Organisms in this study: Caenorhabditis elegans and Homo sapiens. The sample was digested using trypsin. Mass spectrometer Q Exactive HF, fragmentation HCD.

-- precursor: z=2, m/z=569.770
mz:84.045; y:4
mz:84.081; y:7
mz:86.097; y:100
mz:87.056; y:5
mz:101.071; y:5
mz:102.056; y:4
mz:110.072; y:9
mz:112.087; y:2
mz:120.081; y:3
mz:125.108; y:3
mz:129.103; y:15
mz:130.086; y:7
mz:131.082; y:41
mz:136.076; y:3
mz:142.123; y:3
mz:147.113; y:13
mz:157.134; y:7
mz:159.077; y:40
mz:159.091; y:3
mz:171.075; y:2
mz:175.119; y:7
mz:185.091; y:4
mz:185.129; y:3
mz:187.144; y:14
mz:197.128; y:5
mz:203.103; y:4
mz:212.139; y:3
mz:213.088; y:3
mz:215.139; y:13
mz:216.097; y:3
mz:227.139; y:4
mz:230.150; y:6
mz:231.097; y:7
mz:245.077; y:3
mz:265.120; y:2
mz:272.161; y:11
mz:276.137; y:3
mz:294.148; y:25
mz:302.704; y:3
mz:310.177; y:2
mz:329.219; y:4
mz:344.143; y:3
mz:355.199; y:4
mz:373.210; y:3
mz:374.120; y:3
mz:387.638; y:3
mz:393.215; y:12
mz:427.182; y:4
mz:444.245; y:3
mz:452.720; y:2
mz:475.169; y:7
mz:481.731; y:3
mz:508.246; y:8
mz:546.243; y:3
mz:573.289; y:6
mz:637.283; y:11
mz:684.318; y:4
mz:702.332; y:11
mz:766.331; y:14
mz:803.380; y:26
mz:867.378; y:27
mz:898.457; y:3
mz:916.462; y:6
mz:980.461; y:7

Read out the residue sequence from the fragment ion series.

The 2+ precursor ion, m/z 569.770, has neutral mass 1137.525 Da.

y series, read from the C-terminus, starting from water plus a proton (19.018):
y1 147.113: +128.095 = K
y2 294.148: +147.035 = M(+15.99)
y3 393.215: +99.067 = V
y4 508.246: +115.031 = D
y5 637.283: +129.037 = E
y6 766.331: +129.048 = E
y7 867.378: +101.047 = T
y8 980.461: +113.083 = L/I
MH+ - last y ion: 158.07 = a gap that fits A + S, or G + T (order open)

Stepping through the b ions from the N-terminus, beginning from a proton (1.007):
b2 159.077: +158.070 = a gap that fits A + S, or G + T (order open)
b3 272.161: +113.084 = L/I
b4 373.210: +101.049 = T

Combined: [158.070 Da]LTEEDVM[Oxidation]K. These steps give only the mass of each gap. L is written for L/I.

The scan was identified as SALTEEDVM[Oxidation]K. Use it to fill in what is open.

- SA: calculated 158.069, observed 158.070
The whole peptide comes to 1137.522 Da, against 1137.525 measured.

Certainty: 99%
Annotated peaks: 147.113 -> y1, 294.148 -> y2, 393.215 -> y3, 508.246 -> y4, 637.283 -> y5, 766.331 -> y6, 867.378 -> y7, 980.461 -> y8, 159.077 -> b2, 272.161 -> b3, 373.210 -> b4, 129.103 -> y1-H2O, 130.086 -> y1-NH3, 230.150 -> y2-CH4SO, 276.137 -> y2-H2O, 329.219 -> y3-CH4SO, 444.245 -> y4-CH4SO, 573.289 -> y5-CH4SO, 702.332 -> y6-CH4SO, 803.380 -> y7-CH4SO, 916.462 -> y8-CH4SO, 481.731 -> y8-H2O++, 355.199 -> b4-H2O, 131.082 -> a2, 157.134 -> internal AL-CO, 185.129 -> internal AL, 187.144 -> internal LT-CO, 197.128 -> internal LT-H2O, 203.103 -> internal TE-CO, 213.088 -> internal TE-H2O, 215.139 -> internal LT, 231.097 -> internal TE, 245.077 -> internal ED, 344.143 -> internal EDV, 374.120 -> internal EED, 475.169 -> internal TEED, 84.045 -> immonium E-H2O, 84.081 -> immonium K-NH3, 86.097 -> immonium L/I, 102.056 -> immonium E